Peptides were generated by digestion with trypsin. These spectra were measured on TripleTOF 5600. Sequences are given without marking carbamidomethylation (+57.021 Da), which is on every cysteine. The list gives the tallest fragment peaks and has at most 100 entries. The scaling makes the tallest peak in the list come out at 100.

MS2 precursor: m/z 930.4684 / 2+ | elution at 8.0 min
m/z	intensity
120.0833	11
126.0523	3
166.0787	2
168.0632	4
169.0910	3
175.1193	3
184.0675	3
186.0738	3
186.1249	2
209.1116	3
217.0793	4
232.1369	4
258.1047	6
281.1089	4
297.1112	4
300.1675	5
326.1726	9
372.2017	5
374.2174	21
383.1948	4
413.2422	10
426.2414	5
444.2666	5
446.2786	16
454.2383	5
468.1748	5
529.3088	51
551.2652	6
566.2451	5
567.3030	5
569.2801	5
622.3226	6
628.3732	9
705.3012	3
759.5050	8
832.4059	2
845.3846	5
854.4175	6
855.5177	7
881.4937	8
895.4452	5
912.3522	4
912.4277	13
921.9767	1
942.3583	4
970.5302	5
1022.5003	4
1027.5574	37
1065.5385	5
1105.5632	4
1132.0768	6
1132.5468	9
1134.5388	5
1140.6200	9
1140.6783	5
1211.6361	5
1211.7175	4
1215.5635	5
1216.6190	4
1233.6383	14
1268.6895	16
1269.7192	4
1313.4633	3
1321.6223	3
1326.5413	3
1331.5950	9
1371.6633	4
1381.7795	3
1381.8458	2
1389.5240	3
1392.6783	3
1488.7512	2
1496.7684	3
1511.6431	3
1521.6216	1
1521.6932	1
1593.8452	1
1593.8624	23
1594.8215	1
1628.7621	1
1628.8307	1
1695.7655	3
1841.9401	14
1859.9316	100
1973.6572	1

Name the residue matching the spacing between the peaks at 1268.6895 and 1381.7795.
Gap 113.0900: leucine or isoleucine (L/I), residue mass 113.0841.

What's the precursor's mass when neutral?
That works out to 1858.922 Da: (m/z − 1.00728) × 2.

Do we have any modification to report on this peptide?
Yep: phosphorylation on S1.

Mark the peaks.
y(1) +R at 175.1193, y(2) +G at 232.1369, y(5) +PSL at 529.3088, y(6) +V at 628.3732, y(8) +NI at 855.5177, y(9) +D at 970.5302, y(10) +G at 1027.5574, y(11) +I at 1140.6200, y(13) +GA at 1268.6895, y(14) +L at 1381.7795, y(16) +PD at 1593.8624, b(16) at 1628.7621, b(7)-H3PO4 at 622.3226, b(13)-H3PO4 at 1233.6383, prec-H3PO4++ at 881.4937, prec at 1859.9316, internal-PDL at 326.1726, internal-PDLG at 383.1948

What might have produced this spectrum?
S(ph)VPDLGAIGDNIVPSLGR
Confidence in the match: 0.99

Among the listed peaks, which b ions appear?
b16.

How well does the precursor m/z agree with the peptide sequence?
Theory gives m/z 930.4668; the error is then +1.7 ppm.

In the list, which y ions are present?
y1, y2, y5, y6, y8, y9, y10, y11, y13, y14 and y16.